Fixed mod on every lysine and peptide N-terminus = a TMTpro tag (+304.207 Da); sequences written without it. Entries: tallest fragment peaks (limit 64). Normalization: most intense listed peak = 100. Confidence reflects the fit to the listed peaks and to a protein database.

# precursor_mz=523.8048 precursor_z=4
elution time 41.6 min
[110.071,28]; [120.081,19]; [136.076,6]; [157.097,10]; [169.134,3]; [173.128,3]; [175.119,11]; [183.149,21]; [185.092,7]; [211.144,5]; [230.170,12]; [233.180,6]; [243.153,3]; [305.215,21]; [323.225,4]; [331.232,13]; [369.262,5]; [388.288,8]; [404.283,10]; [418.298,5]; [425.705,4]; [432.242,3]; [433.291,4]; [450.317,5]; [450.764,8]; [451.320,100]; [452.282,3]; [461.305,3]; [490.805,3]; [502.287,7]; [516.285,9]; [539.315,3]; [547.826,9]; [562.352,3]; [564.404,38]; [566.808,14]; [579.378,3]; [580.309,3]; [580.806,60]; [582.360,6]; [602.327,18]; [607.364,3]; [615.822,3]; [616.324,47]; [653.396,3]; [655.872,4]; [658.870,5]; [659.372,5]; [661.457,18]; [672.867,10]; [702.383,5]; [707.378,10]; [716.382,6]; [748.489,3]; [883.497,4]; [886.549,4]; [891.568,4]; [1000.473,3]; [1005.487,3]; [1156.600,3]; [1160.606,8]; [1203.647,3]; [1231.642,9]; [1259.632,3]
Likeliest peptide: VPRENMEAISPLK
Confidence: 0.99
Close rivals: none close
Mods: only the fixed ones | Chemical formula: C80[13C]14H160N20[15N]4O26S | Share of listed intensity explained: 63% | Cleavages seen: 9 of 12 | Species: Homo sapiens | Observed mass: 2091.190 Da
Labelled peaks:
[110.071,28] = unassigned; [120.081,19] = unassigned; [136.076,6] = unassigned; [157.097,10] = internal SP-CO; [169.134,3] = unassigned; [173.128,3] = unassigned; [175.119,11] = unassigned; [183.149,21] = internal PL-CO; [185.092,7] = internal SP; [211.144,5] = internal PL; [230.170,12] = unassigned; [233.180,6] = unassigned; [243.153,3] = unassigned; [305.215,21] = whole tag; [323.225,4] = unassigned; [331.232,13] = y3²⁺; [369.262,5] = unassigned; [388.288,8] = unassigned; [404.283,10] = b1; [418.298,5] = unassigned; [425.705,4] = unassigned; [432.242,3] = unassigned; [433.291,4] = unassigned; [450.317,5] = unassigned; [450.764,8] = b5²⁺; [451.320,100] = y1; [452.282,3] = unassigned; [461.305,3] = unassigned; [490.805,3] = unassigned; [502.287,7] = unassigned; [516.285,9] = b6²⁺; [539.315,3] = unassigned; [547.826,9] = unassigned; [562.352,3] = unassigned; [564.404,38] = y2; [566.808,14] = unassigned; [579.378,3] = unassigned; [580.309,3] = unassigned; [580.806,60] = b7²⁺; [582.360,6] = unassigned; [602.327,18] = unassigned; [607.364,3] = unassigned; [615.822,3] = unassigned; [616.324,47] = b8²⁺; [653.396,3] = unassigned; [655.872,4] = unassigned; [658.870,5] = unassigned; [659.372,5] = unassigned; [661.457,18] = y3; [672.867,10] = b9²⁺; [702.383,5] = unassigned; [707.378,10] = b10-H2O²⁺; [716.382,6] = b10²⁺; [748.489,3] = y4; [883.497,4] = b5-NH3; [886.549,4] = unassigned; [891.568,4] = unassigned; [1000.473,3] = unassigned; [1005.487,3] = unassigned; [1156.600,3] = unassigned; [1160.606,8] = b7; [1203.647,3] = a8; [1231.642,9] = b8; [1259.632,3] = unassigned

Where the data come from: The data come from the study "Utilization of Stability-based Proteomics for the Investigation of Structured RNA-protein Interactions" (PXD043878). Source organism: Homo sapiens. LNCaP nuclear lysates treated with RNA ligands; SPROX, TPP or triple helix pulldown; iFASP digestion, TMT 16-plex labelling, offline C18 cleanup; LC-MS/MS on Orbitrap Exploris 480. The sample: strain: LNCaP; material: nuclear lysate. The protein sample was treated with trypsin for digestion. Peptides were fragmented with HCD and the spectra were recorded on Orbitrap Exploris 480.